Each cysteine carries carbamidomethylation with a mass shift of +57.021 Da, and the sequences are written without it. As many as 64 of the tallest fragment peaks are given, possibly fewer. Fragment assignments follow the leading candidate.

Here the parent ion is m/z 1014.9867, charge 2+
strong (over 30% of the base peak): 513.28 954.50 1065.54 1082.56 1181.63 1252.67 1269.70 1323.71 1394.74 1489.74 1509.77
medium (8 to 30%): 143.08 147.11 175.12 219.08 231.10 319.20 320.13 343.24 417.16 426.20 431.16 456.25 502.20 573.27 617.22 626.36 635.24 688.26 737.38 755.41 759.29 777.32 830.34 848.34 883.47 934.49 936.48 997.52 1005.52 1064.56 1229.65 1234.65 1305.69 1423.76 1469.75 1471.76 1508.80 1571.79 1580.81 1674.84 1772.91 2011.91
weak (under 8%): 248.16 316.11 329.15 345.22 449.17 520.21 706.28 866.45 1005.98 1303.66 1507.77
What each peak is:
143.08 → internal-AA
147.11 → y1
219.08 → b2
231.10 → internal-TE
248.16 → y2
316.11 → internal-EAD
319.20 → y3
320.13 → b3
329.15 → internal-AQE
417.16 → internal-TEAD
431.16 → b4-H2O
449.17 → b4
456.25 → y4
502.20 → b5-H2O
513.28 → y5
520.21 → b5
617.22 → b6-H2O
626.36 → y6
635.24 → b6
688.26 → b7-H2O
706.28 → b7
755.41 → y7
759.29 → b8-H2O
777.32 → b8
830.34 → b9-H2O
848.34 → b9
866.45 → y8-NH3
883.47 → y8
954.50 → y9
1005.98 → prec-H2O²⁺
1064.56 → y10-H2O
1065.54 → y10-NH3
1082.56 → y10
1181.63 → y11
1234.65 → y12-H2O
1252.67 → y12
1305.69 → y13-H2O
1323.71 → y13
1394.74 → y14
1509.77 → y15
1580.81 → y16
Proposed sequence: SMTEADAAAVQAQELGHATK
Posterior probability: 99%
Modified residues: none; Formula: C83H137N25O32S; Intensity explained: 73%; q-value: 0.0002; Protein: catalase (katA1, A0ABY3YXX9); Location: 240-259; Precursor neutral mass: 2027.959 Da; Order not shown by the fragments: S1-M2

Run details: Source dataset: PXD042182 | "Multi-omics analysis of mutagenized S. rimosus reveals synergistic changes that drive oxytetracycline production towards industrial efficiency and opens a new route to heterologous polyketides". The sample originates from Streptomyces rimosus subsp. rimosus. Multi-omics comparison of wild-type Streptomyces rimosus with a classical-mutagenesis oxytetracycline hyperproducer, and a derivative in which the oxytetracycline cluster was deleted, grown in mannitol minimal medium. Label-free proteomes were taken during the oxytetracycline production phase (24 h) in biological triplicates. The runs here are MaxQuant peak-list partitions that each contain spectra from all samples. Sample conditions: material: cells. Protease: trypsin. Mass spectrometer: Q Exactive HF. Note that fragments of known charge are reported as if singly charged.